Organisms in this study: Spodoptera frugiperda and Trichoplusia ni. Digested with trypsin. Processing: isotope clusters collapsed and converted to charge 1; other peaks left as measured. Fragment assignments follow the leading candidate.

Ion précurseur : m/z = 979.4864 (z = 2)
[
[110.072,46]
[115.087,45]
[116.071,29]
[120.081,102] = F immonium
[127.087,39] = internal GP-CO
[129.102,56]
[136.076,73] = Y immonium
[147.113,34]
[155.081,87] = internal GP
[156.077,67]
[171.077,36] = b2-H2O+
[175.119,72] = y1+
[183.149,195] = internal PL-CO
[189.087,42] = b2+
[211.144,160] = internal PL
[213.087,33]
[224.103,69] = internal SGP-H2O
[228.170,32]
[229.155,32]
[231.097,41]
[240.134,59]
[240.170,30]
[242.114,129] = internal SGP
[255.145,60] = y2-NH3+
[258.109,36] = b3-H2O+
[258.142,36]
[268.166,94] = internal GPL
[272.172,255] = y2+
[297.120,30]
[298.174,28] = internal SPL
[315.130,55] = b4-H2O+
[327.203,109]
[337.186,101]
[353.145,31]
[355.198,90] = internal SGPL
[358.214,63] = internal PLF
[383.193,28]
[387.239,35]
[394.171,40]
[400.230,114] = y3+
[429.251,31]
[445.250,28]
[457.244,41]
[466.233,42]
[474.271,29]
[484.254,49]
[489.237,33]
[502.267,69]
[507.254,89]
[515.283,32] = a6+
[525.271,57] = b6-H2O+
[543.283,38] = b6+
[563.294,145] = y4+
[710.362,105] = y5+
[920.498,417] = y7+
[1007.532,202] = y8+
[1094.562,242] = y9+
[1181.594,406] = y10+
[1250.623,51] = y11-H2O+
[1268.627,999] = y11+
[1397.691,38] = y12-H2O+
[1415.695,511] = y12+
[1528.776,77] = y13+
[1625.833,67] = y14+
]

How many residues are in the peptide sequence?
Residue count: 18.

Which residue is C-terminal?
Arginine, symbol R.

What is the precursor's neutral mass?
It is 1956.958 Da, since (m/z − 1.00728) × 2 gives that value.

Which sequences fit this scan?
STSGPLFSSSSPLFYQPR (firm, 99%)

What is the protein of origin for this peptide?
TEP1-F (LOC118278831, A0A9R0DS59, Spodoptera frugiperda), residues 98 to 115; number of other genes with the same peptide: 1.

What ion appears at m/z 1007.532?
That peak, m/z 1007.532, is y8+: the last 8 residues (SPLFYQPR), charge 1+.

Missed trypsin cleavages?
It has none.